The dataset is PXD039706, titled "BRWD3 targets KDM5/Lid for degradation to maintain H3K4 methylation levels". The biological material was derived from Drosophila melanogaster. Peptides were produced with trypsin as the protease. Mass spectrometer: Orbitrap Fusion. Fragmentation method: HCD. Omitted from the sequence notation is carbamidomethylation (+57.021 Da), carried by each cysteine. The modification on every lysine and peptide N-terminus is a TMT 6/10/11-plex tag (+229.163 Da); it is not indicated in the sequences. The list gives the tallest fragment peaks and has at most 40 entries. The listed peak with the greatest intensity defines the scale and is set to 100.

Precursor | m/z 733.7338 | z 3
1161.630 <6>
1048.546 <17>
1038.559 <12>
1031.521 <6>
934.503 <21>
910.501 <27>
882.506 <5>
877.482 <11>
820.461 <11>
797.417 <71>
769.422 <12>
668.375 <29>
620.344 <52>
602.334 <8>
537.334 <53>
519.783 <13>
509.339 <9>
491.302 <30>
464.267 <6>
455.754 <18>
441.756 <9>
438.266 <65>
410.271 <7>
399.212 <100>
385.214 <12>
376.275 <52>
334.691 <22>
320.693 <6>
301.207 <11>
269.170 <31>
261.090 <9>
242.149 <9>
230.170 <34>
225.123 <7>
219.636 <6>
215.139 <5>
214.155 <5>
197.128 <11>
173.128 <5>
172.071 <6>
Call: AHVMEIQLNGGSIEDK
Reliability: 99%
Modified residues: only the fixed ones
Elemental formula: C89[13C]8H161N23[15N]2O30S
Cleavages seen: 14 of 15
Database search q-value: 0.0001
Order not fixed by the main ion series: S12-I13
Peaks accounted for:
m/z 172.07: internal NG
m/z 214.16: internal IQ-CO
m/z 219.64: b2(2+)
m/z 230.17: intact tag
m/z 242.15: internal IQ
m/z 261.09: internal ME
m/z 269.17: b3(2+)
m/z 301.21: b1
m/z 334.69: b4(2+)
m/z 376.28: y1
m/z 399.21: b5(2+)
m/z 410.27: a2
m/z 438.27: b2
m/z 455.75: b6(2+)
m/z 491.30: y2
m/z 509.34: a3
m/z 519.78: b7(2+)
m/z 537.33: b3
m/z 602.33: y3-H2O
m/z 620.34: y3
m/z 668.38: b4
m/z 769.42: a5
m/z 797.42: b5
m/z 820.46: y5
m/z 877.48: y6
m/z 882.51: a6
m/z 910.50: b6
m/z 934.50: y7
m/z 1031.52: y8-NH3
m/z 1038.56: b7
m/z 1048.55: y8
m/z 1161.63: y9